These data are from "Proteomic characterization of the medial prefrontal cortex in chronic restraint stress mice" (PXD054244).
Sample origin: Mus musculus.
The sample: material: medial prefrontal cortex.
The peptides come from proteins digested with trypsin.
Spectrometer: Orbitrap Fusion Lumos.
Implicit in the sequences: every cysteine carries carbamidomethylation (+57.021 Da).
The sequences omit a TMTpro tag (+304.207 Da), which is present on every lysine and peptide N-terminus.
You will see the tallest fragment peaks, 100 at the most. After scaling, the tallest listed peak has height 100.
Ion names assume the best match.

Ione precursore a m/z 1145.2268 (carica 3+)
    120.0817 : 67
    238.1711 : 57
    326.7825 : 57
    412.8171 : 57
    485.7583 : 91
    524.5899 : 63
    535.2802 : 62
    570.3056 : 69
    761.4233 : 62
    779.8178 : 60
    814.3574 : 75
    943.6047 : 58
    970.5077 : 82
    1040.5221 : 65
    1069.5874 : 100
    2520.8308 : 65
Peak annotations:
814.36: y7
1040.52: y9
970.51: b6
1069.59: b7
120.08: imm. F
Best candidate: LFCSGTVSSATFLESCGVADLITTCYGGR - 0.60
Observed mass: 3432.659 Da